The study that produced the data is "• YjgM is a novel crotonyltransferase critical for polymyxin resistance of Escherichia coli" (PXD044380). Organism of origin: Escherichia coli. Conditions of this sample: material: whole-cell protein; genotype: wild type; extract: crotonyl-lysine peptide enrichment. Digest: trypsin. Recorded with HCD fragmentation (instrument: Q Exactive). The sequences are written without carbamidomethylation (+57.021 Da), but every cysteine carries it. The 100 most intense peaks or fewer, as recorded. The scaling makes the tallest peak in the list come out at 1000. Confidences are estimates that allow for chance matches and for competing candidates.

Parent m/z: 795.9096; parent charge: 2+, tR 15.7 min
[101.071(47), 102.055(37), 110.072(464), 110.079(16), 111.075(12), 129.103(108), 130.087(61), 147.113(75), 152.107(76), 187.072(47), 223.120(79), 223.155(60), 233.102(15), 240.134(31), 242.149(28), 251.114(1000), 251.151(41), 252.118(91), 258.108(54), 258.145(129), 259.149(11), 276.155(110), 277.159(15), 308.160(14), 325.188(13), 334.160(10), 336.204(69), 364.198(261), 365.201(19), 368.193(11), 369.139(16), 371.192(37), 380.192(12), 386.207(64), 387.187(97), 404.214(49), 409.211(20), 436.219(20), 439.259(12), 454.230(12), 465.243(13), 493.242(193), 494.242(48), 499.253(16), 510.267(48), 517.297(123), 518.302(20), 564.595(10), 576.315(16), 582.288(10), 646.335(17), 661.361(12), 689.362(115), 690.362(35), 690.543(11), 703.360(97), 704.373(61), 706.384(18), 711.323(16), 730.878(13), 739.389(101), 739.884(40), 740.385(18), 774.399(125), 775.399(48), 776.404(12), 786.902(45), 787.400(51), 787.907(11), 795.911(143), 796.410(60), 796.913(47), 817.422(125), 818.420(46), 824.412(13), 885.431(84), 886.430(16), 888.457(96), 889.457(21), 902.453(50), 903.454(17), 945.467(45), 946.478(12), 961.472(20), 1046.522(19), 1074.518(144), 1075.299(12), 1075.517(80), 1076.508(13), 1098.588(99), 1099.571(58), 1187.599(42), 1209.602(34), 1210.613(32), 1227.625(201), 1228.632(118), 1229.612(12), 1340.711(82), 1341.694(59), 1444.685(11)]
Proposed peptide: [Acetyl]-AHIEK[Crotonyl]QAGELQEK - near certain
Modifications: acetylation on the N-terminus and crotonylation on K5
Precursor error: -0.2 ppm
Bonds covered: 12 of 12
From protein: Small ribosomal subunit protein uS5 (rpsE, P0A7W3)
Protein positions: 2-14
Protein's organism: Escherichia coli
Measured neutral mass: 1589.805 Da
Order taken from the database: none
Assignments:
* 101.071 = imm. Q
* 102.055 = imm. E
* 110.072 = imm. H
* 111.075 = imm. H M+1
* 129.103 = y1-H2O
* 130.087 = y1-NH3
* 147.113 = y1
* 187.072 = internal GE
* 223.120 = a2
* 223.155 = internal HI-CO
* 233.102 = b2-H2O
* 242.149 = internal LQ
* 251.114 = b2
* 251.151 = internal HI
* 252.118 = b2 M+1
* 258.108 = internal QE
* 258.145 = y2-H2O
* 259.149 = y2-H2O M+1
* 276.155 = y2
* 277.159 = y2 M+1
* 325.188 = internal K[Crotonyl]Q
* 336.204 = a3
* 364.198 = b3
* 365.201 = b3 M+1
* 371.192 = internal ELQ
* 380.192 = internal HIE
* 386.207 = y3-H2O
* 387.187 = y3-NH3
* 404.214 = y3
* 409.211 = b6++
* 436.219 = b7-NH3++
* 439.259 = internal IEK[Crotonyl]
* 454.230 = internal EK[Crotonyl]Q
* 465.243 = a4
* 493.242 = b4
* 494.242 = b4 M+1
* 517.297 = y4
* 518.302 = y4 M+1
* 576.315 = internal HIEK[Crotonyl]
* 646.335 = y5
* 689.362 = b5
* 690.362 = b5 M+1
* 703.360 = y6
* 730.878 = y12-NH3++
* 739.389 = y12++
* 739.884 = y12++ M+1
* 740.385 = y12++ M+2
* 774.399 = y7
* 775.399 = y7 M+1
* 776.404 = y7 M+2
* 786.902 = prec-H2O++
* 787.400 = prec-NH3++
* 787.907 = prec-NH3++ M+1
* 795.911 = prec++
* 796.410 = prec++ M+1
* 796.913 = prec++ M+2
* 817.422 = b6
* 818.420 = b6 M+1
* 885.431 = y8-NH3
* 886.430 = y8-NH3 M+1
* 888.457 = b7
* 889.457 = b7 M+1
* 902.453 = y8
* 903.454 = y8 M+1
* 945.467 = b8
* 946.478 = b8 M+1
* 1046.522 = a9
* 1074.518 = b9
* 1075.517 = b9 M+1
* 1098.588 = y9
* 1187.599 = b10
* 1209.602 = y10-H2O
* 1210.613 = y10-H2O M+1
* 1227.625 = y10
* 1228.632 = y10 M+1
* 1340.711 = y11
* 1444.685 = b12